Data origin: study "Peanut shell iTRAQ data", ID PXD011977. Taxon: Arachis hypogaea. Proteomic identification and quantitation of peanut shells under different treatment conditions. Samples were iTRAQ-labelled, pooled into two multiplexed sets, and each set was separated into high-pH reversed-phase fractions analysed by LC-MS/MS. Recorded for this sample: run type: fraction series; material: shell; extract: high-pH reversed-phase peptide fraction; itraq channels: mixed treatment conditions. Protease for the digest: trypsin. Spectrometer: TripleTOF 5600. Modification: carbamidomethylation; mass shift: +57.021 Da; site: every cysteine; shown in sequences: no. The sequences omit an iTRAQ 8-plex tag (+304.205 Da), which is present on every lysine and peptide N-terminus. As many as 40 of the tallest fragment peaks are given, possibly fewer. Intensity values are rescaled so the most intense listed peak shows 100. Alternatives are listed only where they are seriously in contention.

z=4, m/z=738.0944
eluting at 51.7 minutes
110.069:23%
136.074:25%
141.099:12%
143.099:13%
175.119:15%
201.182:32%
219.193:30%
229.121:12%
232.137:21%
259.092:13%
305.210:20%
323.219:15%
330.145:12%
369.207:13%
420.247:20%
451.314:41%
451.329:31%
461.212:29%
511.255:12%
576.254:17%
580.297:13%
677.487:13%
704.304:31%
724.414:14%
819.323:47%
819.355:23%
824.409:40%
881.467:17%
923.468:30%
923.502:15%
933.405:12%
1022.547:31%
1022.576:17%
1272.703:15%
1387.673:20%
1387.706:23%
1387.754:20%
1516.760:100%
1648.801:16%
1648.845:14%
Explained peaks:
mz,ion
175.12,y1
232.14,y2
461.21,y4
704.30,y6
819.32,y7
420.25,b1
923.47,b6
1022.55,b7
580.30,b8(2+)
1272.70,b9
1387.71,b10
1516.76,b11
824.41,b12(2+)
330.15,y3-NH3
229.12,internal-EV
110.07,imm H
Potential peptides:
1) DFGLGEVHLDEMIQEIDQDNDGR	99%
Chemical formula: C117[13C]7H193N34[15N]O46S; Precursor mass error: -9.5 ppm; Share of listed intensity explained: 50%; Cleavages seen: 13 of 22; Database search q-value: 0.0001; Order not shown by the fragments: F2-E6, I13-I16, Q18-D19, N20-D21